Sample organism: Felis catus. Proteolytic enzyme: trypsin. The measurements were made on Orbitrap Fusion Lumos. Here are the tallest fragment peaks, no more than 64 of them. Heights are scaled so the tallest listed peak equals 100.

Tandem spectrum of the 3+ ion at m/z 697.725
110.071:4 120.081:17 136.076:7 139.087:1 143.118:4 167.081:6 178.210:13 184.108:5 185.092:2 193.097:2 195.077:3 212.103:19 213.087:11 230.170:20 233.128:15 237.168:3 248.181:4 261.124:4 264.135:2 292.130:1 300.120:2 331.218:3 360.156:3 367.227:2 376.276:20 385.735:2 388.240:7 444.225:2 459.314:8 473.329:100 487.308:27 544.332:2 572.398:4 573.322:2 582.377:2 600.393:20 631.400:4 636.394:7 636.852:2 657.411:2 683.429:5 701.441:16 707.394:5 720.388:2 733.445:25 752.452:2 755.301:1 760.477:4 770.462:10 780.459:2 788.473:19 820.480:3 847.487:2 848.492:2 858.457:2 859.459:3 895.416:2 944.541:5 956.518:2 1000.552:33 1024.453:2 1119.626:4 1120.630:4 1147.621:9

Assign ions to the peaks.
- y1, 376.276
- y2, 473.329
- y2 2+, 237.168
- y3, 636.394
- y4, 733.445
- y4 2+, 367.227
- y5, 847.487
- y6, 944.541
- b1, 331.218
- b2, 388.240
- b3, 487.308
- b4, 600.393
- b5, 701.441
- b6, 788.473
- b8, 1000.552
- b9, 1147.621
- b4-H2O, 582.377
- b5-H2O, 683.429
- b6-H2O, 770.462
- a3, 459.314
- a4, 572.398
- a6, 760.477
- a9, 1119.626
- internal SP-H2O, 167.081
- internal PN-CO, 184.108
- internal SP, 185.092
- internal PN, 212.103
- internal PD, 213.087
- internal PY-CO, 233.128
- internal PY, 261.124
- internal SPD, 300.120
- internal PDF, 360.156
- F immonium, 120.081
- Y immonium, 136.076
- cleaved tag, 230.170
- a9 iso1, 1120.630

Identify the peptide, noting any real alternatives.
1) (tmt)-TGVITSPDFPNPYPK(tmt): 0.99